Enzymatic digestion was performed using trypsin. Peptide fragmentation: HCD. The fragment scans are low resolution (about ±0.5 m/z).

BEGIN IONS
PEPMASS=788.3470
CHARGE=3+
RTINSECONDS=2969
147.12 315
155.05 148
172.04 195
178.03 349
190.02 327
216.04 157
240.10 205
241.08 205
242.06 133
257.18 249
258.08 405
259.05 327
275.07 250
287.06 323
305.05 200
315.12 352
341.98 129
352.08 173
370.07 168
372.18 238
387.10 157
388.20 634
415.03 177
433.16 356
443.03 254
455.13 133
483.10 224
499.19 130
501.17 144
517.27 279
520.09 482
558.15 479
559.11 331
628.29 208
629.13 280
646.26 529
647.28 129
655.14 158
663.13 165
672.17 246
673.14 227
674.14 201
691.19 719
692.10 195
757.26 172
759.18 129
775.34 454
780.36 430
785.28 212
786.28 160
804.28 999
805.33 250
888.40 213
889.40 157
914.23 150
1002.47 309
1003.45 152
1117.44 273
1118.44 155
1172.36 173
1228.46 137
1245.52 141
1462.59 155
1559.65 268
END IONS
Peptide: (cam)-C(cam)SQSGNLPGC(cam)QDNLEEELQK
Certainty: fair, 75%
Peaks accounted for: [(147.12, "y1"), (190.02, "a1"), (257.18, "y2-H2O"), (258.08, "y2-NH3"), (275.07, "y2"), (287.06, "b2-H2O"), (305.05, "b2"), (388.20, "y3"), (415.03, "b3-H2O"), (433.16, "b3"), (499.19, "y4-H2O"), (517.27, "y4"), (520.09, "b4"), (628.29, "y5-H2O"), (646.26, "y5"), (647.28, "y5 13C"), (672.17, "b12-H2O^2"), (691.19, "b6"), (692.10, "b6 13C"), (757.26, "y6-H2O"), (775.34, "y6"), (780.36, "y13^2"), (804.28, "b7"), (805.33, "b7 13C"), (888.40, "y7"), (889.40, "y7 13C"), (1002.47, "y8"), (1003.45, "y8 13C"), (1117.44, "y9"), (1245.52, "y10"), (1462.59, "y12"), (1559.65, "y13")]